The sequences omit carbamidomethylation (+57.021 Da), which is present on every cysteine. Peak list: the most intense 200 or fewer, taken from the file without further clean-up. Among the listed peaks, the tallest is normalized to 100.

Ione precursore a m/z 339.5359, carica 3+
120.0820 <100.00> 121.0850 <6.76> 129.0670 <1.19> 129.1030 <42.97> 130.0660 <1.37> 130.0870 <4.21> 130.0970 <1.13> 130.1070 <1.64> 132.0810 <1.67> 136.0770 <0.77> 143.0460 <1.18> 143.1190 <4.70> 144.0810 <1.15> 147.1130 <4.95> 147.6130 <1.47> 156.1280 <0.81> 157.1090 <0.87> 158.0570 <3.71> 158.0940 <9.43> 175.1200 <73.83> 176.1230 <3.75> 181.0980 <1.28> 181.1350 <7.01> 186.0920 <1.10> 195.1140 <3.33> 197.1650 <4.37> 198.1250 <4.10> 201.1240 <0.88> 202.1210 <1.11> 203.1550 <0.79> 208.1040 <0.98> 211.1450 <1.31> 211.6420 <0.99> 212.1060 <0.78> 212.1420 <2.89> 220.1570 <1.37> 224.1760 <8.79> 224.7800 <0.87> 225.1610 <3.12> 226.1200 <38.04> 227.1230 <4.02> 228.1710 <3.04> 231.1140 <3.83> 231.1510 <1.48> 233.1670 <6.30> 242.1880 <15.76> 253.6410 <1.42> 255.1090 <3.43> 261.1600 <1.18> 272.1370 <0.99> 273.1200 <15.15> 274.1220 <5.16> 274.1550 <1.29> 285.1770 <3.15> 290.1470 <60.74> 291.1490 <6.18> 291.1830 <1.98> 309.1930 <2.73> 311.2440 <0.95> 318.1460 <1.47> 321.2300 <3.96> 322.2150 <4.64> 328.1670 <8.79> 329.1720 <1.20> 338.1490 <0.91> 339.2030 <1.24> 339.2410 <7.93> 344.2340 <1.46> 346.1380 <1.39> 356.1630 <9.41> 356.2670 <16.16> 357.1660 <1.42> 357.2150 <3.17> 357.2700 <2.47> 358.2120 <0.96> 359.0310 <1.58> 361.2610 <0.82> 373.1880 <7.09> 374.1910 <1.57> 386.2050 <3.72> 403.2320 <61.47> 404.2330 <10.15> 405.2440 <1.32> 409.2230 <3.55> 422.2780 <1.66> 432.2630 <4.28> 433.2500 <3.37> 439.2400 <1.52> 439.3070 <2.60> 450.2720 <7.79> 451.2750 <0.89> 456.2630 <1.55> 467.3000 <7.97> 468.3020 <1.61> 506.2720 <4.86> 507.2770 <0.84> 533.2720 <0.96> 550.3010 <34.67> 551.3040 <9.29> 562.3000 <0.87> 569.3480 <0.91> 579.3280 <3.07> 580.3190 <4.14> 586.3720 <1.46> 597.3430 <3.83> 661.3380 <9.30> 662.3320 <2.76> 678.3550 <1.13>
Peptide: KLPQFIDR, probability 99%
Mods: none; Calculated mass: 1015.5815 Da; Error: +4.3 ppm; Share of listed intensity explained: 71%; Cleavages seen: 6 of 7; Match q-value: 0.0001; Measured neutral mass: 1015.586 Da
Peak assignments: imm. F 120.0820; imm. F isotope 121.0850; y1-H2O 157.1090; y1-NH3 158.0940; y1 175.1200; y1 isotope 176.1230; int PQ-CO 198.1250; y3^2 202.1210; int LP 211.1450; b2-H2O 224.1760; b2-NH3 225.1610; int PQ 226.1200; int PQ isotope 227.1230; int FI-CO 233.1670; b2 242.1880; int FI 261.1600; y2-H2O 272.1370; y2-NH3 273.1200; y2-NH3 isotope 274.1220; y2 290.1470; y2 isotope 291.1490; a3 311.2440; b3-H2O 321.2300; b3-NH3 322.2150; int LPQ 339.2030; int PQF 373.1880; int PQF isotope 374.1910; y3-NH3 386.2050; y3 403.2320; y3 isotope 404.2330; a4 439.3070; b4-NH3 450.2720; b4-NH3 isotope 451.2750; b4 467.3000; b4 isotope 468.3020; y4-NH3 533.2720; y4 550.3010; y4 isotope 551.3040; b5-NH3 597.3430; y5-NH3 661.3380; y5 678.3550

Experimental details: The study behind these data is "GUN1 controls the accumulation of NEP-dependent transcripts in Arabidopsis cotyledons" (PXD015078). The sample analysed here came from Arabidopsis thaliana. Sample details: strain: Col-0; genotype: wild type; material: seedlings (cotyledons); treatment: none (no lincomycin); time: 6 days after sowing; extract: soluble protein fraction. The enzyme used for digestion was trypsin. Source instrument: Q Exactive.